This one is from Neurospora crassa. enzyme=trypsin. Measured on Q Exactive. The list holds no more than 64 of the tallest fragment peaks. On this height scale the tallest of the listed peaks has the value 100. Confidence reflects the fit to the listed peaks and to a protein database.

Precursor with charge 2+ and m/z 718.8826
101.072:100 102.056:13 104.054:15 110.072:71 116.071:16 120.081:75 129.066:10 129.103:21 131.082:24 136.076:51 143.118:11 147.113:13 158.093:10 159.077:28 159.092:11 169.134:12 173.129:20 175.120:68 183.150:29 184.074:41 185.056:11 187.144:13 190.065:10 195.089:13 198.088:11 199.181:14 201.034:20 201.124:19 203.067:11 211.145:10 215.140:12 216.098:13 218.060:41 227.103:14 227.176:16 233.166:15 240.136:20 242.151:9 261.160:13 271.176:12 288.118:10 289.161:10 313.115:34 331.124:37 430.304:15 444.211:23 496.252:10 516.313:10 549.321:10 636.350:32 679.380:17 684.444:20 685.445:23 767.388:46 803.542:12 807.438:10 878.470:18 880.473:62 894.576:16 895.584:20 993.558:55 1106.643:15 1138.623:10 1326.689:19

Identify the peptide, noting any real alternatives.
DSQILLMSFLNR
Reliability: 0.99
Not ruled out: none

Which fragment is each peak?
[(101.072, "imm(Q)"), (120.081, "imm(F)"), (175.120, "y1"), (880.473, "y7"), (993.558, "y8"), (767.388, "y6"), (331.124, "b3"), (313.115, "b3-H2O"), (636.350, "y5"), (444.211, "b4"), (1106.643, "y9"), (104.054, "imm(M)"), (203.067, "b2"), (185.056, "b2-H2O"), (158.093, "y1-NH3"), (549.321, "y4"), (289.161, "y2")]

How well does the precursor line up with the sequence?
m/z calculated: 718.8819. Resulting error: +0.9 ppm.

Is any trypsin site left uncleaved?
Missed sites: 0.

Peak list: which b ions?
b2, b3 and b4.